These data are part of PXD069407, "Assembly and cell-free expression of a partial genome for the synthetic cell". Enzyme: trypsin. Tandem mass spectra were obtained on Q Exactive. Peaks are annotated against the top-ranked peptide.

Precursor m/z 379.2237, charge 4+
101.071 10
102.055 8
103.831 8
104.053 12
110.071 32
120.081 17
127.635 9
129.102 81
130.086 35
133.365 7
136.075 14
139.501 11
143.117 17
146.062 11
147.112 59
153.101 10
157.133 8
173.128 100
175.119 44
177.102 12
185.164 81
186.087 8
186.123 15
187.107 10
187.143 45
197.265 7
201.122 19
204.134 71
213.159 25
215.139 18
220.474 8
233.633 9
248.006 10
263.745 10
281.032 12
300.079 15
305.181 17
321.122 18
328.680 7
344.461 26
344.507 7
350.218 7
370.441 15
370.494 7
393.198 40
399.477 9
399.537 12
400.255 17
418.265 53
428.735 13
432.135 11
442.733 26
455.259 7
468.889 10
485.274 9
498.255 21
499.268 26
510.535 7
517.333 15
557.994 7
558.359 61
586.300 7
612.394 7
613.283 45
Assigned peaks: {"y1 +K": 147.112, "y2 +G": 204.134, "y3 +T": 305.181, "y4 +L": 418.265, "y5 +V": 517.333, "b5²⁺": 328.680, "b6²⁺ +E": 393.198, "b7²⁺ +V": 442.733, "y1-H2O": 129.102, "y1-NH3": 130.086, "y2-H2O": 186.123, "y2-NH3": 187.107, "y4-H2O": 400.255, "y4-NH3²⁺": 201.122, "E immonium": 102.055}
Putative peptide: IRRDDEVIVLTGK [almost certain]
Modified residues: none
Mass error: +2.2 ppm
Bond coverage: 8 of 12
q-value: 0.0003
Observed mass: 1512.866 Da
Residues whose order the peaks leave open: I1-D5